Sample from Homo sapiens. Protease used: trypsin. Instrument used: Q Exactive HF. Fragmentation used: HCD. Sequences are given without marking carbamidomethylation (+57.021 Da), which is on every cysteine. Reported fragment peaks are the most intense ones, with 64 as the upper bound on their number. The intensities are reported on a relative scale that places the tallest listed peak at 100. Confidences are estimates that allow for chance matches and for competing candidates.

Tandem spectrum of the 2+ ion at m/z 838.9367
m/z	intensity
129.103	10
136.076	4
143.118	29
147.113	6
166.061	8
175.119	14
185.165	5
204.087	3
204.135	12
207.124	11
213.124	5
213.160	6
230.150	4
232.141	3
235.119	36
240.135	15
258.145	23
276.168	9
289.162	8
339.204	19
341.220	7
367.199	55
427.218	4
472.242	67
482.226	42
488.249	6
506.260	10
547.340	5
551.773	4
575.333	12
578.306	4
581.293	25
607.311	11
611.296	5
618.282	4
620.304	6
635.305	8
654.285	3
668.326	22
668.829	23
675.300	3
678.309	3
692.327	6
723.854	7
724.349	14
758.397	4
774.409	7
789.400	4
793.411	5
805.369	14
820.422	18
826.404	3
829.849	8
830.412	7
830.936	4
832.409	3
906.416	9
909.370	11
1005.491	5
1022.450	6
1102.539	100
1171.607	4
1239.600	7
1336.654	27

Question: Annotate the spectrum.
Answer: 1102.54: y10; 1336.65: y12; 668.83: y12^2+; 339.20: internal LQP; 724.35: y13-NH3^2+; 805.37: y7; 175.12: y1; 575.33: b5; 506.26: y4; 906.42: y8; 276.17: y2; 830.41: precursor-NH3^2+; 1239.60: y11; 723.85: y13-H2O^2+; 341.22: b3; 488.25: y4-H2O; 620.30: y11^2+; 213.16: b2; 547.34: a5; 611.30: y11-H2O^2+; 185.17: a2; 1005.49: y9; 1171.61: b11; 551.77: y10^2+; 789.40: y14^2+

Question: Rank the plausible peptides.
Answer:
1. VLQPHPVTPSDTETR | almost certain

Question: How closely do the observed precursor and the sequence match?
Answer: That is an error of +3.5 ppm, since the calculated m/z is 838.9338.